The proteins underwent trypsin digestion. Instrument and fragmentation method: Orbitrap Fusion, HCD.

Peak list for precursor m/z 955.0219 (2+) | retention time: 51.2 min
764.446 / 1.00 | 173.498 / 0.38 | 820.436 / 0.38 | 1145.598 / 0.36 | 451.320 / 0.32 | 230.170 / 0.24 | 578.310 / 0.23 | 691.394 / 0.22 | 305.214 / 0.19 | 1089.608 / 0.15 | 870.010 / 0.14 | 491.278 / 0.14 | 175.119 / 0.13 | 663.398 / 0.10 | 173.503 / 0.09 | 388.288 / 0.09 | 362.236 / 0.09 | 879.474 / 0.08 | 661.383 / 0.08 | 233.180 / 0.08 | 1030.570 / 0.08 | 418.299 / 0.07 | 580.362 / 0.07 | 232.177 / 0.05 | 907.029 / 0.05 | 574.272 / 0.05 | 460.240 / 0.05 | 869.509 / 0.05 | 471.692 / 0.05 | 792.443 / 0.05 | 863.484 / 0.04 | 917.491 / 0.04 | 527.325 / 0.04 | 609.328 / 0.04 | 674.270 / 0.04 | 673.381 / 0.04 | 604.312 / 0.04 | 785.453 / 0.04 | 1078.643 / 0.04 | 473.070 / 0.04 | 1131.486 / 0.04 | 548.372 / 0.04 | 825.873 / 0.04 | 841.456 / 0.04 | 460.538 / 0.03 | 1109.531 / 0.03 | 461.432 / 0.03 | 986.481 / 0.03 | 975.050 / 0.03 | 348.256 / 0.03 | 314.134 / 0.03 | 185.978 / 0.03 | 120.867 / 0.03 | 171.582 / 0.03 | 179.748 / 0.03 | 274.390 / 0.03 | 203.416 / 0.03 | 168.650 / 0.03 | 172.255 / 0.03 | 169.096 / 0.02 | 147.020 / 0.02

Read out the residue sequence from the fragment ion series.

Precursor m/z 955.0219 at 2+ works out to 1908.029 Da neutral mass.

From the C-terminus, the y series, with water plus one proton (19.018) as its origin:
y1 451.320: +432.302 = K(+304.21)
y2 580.362: +129.042 = E
y4 764.446: +184.084 = a gap that fits P + S (order open)
y5 879.474: +115.028 = D
y7 1089.608: +210.134 = a gap that fits L/I + P (order open)
The last y ion falls 819.43 short of MH+, which corresponds to an unread stretch

From the N-terminus, the b series, with one proton (1.007) as its origin:
b1 362.236: +361.229 = G with the terminal +304.21
b2 491.278: +129.042 = E
b3 578.310: +87.032 = S
b4 691.394: +113.084 = L/I
b5 820.436: +129.042 = E
b6 917.491: +97.055 = P
b7 1030.570: +113.079 = L/I
b8 1145.598: +115.028 = D

Putting the steps together: [+304.2071]-GESLEPLD[gap 184.084]EK[+304.2071]. This is not a full sequence. Mass does not tell L from I, so L stands for either.

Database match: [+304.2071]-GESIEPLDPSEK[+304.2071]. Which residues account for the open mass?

The gap of 184.084 is PS, calculated 184.085.
Calculated mass 1908.034 Da; observed 1908.029 Da.

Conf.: almost certain
Marked peaks: y4 = 764.45, b5 = 820.44, b8 = 1145.60, y1 = 451.32, b3 = 578.31, b4 = 691.39, whole tag = 305.21, y7 = 1089.61, b2 = 491.28, a4 = 663.40, b1 = 362.24, y5 = 879.47, b7 = 1030.57, y2 = 580.36, a5 = 792.44, b6 = 917.49, b4-H2O = 673.38, PSE internal = 314.13